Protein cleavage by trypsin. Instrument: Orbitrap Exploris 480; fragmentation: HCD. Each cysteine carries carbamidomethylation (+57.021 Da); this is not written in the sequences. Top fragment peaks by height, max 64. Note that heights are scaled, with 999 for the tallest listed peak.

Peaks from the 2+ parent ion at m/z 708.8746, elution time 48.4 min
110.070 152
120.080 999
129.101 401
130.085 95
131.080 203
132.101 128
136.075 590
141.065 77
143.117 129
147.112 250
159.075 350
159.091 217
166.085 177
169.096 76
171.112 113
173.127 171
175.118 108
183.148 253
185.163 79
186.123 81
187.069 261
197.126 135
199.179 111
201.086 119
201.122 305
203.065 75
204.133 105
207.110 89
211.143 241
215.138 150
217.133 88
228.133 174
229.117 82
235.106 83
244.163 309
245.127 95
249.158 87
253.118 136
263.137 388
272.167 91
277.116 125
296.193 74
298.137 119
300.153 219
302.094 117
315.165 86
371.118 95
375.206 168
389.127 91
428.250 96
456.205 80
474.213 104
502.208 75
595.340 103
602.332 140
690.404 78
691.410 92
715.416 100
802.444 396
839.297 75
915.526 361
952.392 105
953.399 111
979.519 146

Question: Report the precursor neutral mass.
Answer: A neutral mass of 1415.735 Da follows from (m/z − 1.00728) × 2.

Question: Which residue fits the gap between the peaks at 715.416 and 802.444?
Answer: That is a gap of 87.028, so it matches serine (S) (residue mass 87.032).

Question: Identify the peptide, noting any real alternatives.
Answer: GEDSLLSIVQMPK
P(correct): 99%

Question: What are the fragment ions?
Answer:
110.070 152 unknown
120.080 999 unknown
129.101 401 y(1)-H2O
130.085 95 y(1)-NH3
131.080 203 unknown
132.101 128 unknown
136.075 590 unknown
141.065 77 unknown
143.117 129 unknown
147.112 250 y(1)
159.075 350 a(2)
159.091 217 unknown
166.085 177 unknown
169.096 76 unknown
171.112 113 unknown
173.127 171 unknown
175.118 108 unknown
183.148 253 unknown
185.163 79 unknown
186.123 81 unknown
187.069 261 b(2)
197.126 135 unknown
199.179 111 unknown
201.086 119 unknown
201.122 305 unknown
203.065 75 unknown
204.133 105 unknown
207.110 89 unknown
211.143 241 unknown
215.138 150 unknown
217.133 88 unknown
228.133 174 unknown
229.117 82 unknown
235.106 83 unknown
244.163 309 y(2)
245.127 95 unknown
249.158 87 unknown
253.118 136 unknown
263.137 388 unknown
272.167 91 unknown
277.116 125 unknown
296.193 74 unknown
298.137 119 unknown
300.153 219 unknown
302.094 117 b(3)
315.165 86 unknown
371.118 95 b(4)-H2O
375.206 168 y(3)
389.127 91 b(4)
428.250 96 internal-SIVQ
456.205 80 unknown
474.213 104 a(5)
502.208 75 b(5)
595.340 103 unknown
602.332 140 y(5)
690.404 78 unknown
691.410 92 unknown
715.416 100 y(6)
802.444 396 y(7)
839.297 75 unknown
915.526 361 y(8)
952.392 105 unknown
953.399 111 unknown
979.519 146 unknown

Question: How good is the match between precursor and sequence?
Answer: Expected m/z 708.8738; deviation +1.2 ppm.

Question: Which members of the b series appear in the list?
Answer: b2, b3, b4 and b5.